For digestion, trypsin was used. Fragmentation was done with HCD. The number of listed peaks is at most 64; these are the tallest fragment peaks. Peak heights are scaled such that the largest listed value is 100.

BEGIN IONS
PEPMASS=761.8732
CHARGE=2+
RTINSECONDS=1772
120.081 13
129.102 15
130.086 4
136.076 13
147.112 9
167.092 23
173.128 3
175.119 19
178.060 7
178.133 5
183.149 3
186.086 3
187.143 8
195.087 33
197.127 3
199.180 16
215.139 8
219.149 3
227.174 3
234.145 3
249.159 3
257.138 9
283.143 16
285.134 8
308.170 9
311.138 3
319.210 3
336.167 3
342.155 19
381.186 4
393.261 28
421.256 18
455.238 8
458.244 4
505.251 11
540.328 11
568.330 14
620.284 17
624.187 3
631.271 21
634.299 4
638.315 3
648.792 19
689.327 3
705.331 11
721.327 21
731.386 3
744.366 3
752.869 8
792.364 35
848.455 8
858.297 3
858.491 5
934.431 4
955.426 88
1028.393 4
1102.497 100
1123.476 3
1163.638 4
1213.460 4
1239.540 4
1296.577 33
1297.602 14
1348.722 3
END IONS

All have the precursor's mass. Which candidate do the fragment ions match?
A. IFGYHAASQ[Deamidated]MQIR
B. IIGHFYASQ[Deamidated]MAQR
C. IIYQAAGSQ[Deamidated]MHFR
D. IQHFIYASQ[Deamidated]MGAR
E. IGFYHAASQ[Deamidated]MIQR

IIGHFYASQ[Deamidated]MAQR (B).

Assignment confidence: 0.95
Close rivals: IIGHFYASQMAQ[Deamidated]R [0.05]
Assigned peaks, assuming the first:
175.119  y1
505.251  y4
634.299  y5
721.327  y6
792.364  y7
955.426  y8
1102.497  y9
1239.540  y10
620.284  y10 2+
1296.577  y11
648.792  y11 2+
705.331  y12 2+
227.174  b2
421.256  b4
568.330  b5
731.386  b6
199.180  a2
393.261  a4
540.328  a5
752.869  p-H2O 2+
167.092  GH-CO internal
195.087  GH internal
257.138  HF-CO internal
283.143  FY-CO internal
285.134  HF internal
308.170  IGH internal
311.138  FY internal
342.155  GHF internal
455.238  IGHF internal
120.081  imm(F)
136.076  imm(Y)